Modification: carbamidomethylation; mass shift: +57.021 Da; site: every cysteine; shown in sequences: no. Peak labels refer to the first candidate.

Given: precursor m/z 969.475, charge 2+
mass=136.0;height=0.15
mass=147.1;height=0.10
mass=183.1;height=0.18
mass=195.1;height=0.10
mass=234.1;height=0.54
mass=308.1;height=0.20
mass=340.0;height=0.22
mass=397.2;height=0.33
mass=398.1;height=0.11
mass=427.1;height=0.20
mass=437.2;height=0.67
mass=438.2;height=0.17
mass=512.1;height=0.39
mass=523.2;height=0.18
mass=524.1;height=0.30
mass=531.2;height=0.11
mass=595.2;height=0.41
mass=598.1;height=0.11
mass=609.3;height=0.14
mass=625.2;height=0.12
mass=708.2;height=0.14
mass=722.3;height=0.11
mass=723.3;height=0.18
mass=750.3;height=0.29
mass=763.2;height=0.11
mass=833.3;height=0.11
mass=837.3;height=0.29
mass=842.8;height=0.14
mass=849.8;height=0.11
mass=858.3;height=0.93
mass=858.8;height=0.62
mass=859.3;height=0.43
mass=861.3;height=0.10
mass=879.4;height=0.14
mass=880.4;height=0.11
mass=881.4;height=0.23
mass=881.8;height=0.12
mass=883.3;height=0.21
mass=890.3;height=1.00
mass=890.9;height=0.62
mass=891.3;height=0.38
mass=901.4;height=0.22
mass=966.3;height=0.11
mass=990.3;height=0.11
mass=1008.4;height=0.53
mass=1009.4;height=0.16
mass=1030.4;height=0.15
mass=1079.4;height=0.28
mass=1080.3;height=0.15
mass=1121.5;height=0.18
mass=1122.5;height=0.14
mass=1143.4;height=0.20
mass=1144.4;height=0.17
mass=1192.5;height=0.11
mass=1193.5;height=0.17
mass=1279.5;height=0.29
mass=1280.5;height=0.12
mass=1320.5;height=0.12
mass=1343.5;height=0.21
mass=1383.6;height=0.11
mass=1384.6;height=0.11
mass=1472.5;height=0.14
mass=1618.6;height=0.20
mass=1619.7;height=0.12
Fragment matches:
y1: 147.1
y2: 234.1
y3: 397.2
y4: 512.1
y7: 901.4
y8: 1030.4
y9: 1143.4
y11: 1343.5
y12: 1472.5
y15++: 890.3
b6: 595.2
b12: 1279.5
y7-H2O: 883.3
imm Y: 136.0
y3 isotope: 398.1
y9 isotope: 1144.4
b12 isotope: 1280.5
What it could be:
* GTPPLESLLEELM(ox)DYSK 99%
Mods: oxidation on M13
Formula: C85H136N18O31S
Share of listed intensity explained: 31%
Backbone bonds with an ion: 11 of 16
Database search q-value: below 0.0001
Source protein: Clostridial hydrophobic (Tery_2459, Q112A3)
Order not shown by the fragments: G1-T2, P3-L5, S7-L8, E11-L12

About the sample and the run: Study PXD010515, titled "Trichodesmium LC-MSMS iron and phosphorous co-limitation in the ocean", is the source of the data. The sample under study is from Trichodesmium erythraeum IMS101. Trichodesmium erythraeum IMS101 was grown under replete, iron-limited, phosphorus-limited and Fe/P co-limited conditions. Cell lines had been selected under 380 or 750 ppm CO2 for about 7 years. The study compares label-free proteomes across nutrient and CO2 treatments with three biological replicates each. Sample conditions: strain: IMS101. The enzyme used for digestion was trypsin. Acquisition instrument: Orbitrap Fusion. Fragments were measured at unit resolution, so match them within 0.5 m/z.